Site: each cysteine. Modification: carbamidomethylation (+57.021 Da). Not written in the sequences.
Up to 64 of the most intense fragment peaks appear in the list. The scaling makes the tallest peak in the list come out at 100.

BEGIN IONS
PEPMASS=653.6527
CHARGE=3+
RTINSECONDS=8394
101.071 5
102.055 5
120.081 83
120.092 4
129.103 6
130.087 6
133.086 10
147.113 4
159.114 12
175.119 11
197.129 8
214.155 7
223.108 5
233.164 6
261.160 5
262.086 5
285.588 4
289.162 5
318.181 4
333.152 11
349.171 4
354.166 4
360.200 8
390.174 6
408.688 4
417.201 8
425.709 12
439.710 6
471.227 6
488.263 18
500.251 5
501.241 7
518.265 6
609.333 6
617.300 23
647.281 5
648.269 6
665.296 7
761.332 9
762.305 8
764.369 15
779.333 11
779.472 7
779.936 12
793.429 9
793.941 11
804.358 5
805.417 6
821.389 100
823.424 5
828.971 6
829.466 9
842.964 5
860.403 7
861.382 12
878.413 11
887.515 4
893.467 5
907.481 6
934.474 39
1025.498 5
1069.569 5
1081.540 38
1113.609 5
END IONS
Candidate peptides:
1) QIEFM(+15.99)NVFLGFEQANR | 0.99
Elemental formula: C88H131N23O26S
Theoretical neutral mass: 1957.9356 Da
Precursor error: +0.3 ppm
Intensity explained: 67%
Bonds covered: 12 of 15
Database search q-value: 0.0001
Protein match: Altered inheritance rate of mitochondria protein 25 (AIM25, P47140)
Neutral mass: 1957.936 Da
Order not shown by the fragments: Q1-F4
Assignments:
101.071	a1+
102.055	immonium E
120.081	immonium F
175.119	y1+
214.155	a2+
233.164	int(FL-CO)
261.160	int(FL)
262.086	int(M(+15.99)N)
289.162	y2+
318.181	int(FLG)
354.166	b3-NH3+
360.200	y3+
471.227	y4-NH3+
488.263	y4+
500.251	b4-H2O+
518.265	b4+
617.300	y5+
647.281	b5-H2O+
648.269	b5-NH3+
665.296	b5+
761.332	b6-H2O+
764.369	y6+
779.333	b6+
804.358	y7-NH3+
821.389	y7+
860.403	b7-H2O+
861.382	b7-NH3+
878.413	b7+
934.474	y8+
1081.540	y9+

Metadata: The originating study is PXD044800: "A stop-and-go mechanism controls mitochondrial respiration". This sample is of Saccharomyces cerevisiae origin. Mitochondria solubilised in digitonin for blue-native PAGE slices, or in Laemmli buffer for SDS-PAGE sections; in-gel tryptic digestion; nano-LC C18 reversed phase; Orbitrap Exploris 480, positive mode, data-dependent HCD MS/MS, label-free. Experimental condition: material: mitochondria. The protease here was trypsin. These spectra were measured on Orbitrap Exploris 480.